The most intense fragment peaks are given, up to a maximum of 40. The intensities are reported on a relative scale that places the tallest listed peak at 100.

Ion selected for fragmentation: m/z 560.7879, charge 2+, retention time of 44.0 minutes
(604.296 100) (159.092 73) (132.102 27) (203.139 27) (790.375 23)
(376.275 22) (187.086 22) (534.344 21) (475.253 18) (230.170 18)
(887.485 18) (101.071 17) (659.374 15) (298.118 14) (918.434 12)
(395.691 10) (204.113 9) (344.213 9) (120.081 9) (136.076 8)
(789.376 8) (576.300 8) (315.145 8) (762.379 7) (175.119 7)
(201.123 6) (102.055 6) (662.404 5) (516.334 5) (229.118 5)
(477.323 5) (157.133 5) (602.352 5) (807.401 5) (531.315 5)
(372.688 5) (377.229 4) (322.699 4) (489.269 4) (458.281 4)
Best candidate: (tmt)-NMEWQAL, probability 99%
Calculated monoisotopic mass: 1119.5586 Da
Intensity explained: 60%
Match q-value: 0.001
Order taken from the database: none
Fragment assignments: 101.071 is immonium Q; 102.055 is immonium E; 132.102 is y1; 159.092 is immonium W; 203.139 is y2; 230.170 is intact tag; 315.145 is int(WQ); 344.213 is b1; 475.253 is b2; 576.300 is a3; 604.296 is b3; 762.379 is a4; 790.375 is b4; 918.434 is b5

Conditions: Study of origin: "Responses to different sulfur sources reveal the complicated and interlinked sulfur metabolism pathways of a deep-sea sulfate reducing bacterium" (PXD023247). The material is from Oceanidesulfovibrio marinus. Sample conditions: run type: fraction series; strain: CS1; material: cells. The proteins underwent trypsin digestion. MS2 spectra: HCD, acquired on Q Exactive Plus.